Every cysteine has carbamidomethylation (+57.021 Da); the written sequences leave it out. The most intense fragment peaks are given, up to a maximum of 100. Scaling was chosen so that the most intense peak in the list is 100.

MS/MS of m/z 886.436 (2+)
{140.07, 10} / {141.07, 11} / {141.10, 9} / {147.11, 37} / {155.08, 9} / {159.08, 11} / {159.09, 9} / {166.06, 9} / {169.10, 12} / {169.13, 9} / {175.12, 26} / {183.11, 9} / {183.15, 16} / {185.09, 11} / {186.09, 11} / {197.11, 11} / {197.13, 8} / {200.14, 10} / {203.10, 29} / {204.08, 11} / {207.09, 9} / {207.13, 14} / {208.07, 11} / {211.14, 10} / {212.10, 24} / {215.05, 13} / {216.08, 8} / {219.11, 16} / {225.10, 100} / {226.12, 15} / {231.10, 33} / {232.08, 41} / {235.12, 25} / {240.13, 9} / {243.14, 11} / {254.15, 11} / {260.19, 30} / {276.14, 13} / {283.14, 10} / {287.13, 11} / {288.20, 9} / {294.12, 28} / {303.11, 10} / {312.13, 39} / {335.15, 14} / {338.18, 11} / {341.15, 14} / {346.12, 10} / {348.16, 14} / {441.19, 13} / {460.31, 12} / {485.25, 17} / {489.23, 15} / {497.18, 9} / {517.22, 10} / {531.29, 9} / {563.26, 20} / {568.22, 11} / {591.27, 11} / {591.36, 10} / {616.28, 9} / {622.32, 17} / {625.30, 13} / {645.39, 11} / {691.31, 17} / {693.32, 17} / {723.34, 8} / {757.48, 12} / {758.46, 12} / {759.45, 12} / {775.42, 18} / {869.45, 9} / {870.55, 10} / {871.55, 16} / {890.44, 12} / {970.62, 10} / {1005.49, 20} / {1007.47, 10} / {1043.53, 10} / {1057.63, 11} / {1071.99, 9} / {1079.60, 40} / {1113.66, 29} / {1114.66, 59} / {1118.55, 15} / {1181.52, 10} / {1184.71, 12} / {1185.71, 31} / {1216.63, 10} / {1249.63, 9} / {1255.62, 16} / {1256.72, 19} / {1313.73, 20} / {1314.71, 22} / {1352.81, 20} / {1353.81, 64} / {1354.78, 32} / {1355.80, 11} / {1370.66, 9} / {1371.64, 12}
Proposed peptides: {"SHSFPHPLYDMSLLK": "90%"}
Mods: none
Calculated monoisotopic mass: 1770.8763 Da
Intensity explained: 26%
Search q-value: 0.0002
Protein's organism: Homo sapiens
Observed mass: 1770.857 Da
Order taken from the database: S1-H2, F4-P5, P7-L8, Y9-D10, S12-L13
Peak identities:
- 225.10: b2
- 1079.60: y9
- 312.13: b3
- 147.11: y1
- 260.19: y2
- 294.12: b3-H2O
- 693.32: b6
- 691.31: b12-H2O++
- 489.23: PLYD internal
- 441.19: b4-H2O
- 460.31: y4
- 197.11: a2
- 591.27: b10++
- 1181.52: b10
- 591.36: y5
- 1216.63: y10
- 531.29: y9-H2O++
- 869.45: y7
- 207.09: b2-H2O
- 723.34: PHPLYD internal

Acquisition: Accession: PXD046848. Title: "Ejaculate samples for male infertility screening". Material from Homo sapiens was analysed. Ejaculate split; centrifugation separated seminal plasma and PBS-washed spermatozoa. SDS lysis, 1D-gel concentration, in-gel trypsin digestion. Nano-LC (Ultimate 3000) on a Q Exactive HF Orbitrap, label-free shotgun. The sample: material: seminal plasma; clinical group: healthy normozoospermic fertile. Digest: trypsin. Tandem mass spectra were obtained on Q Exactive HF.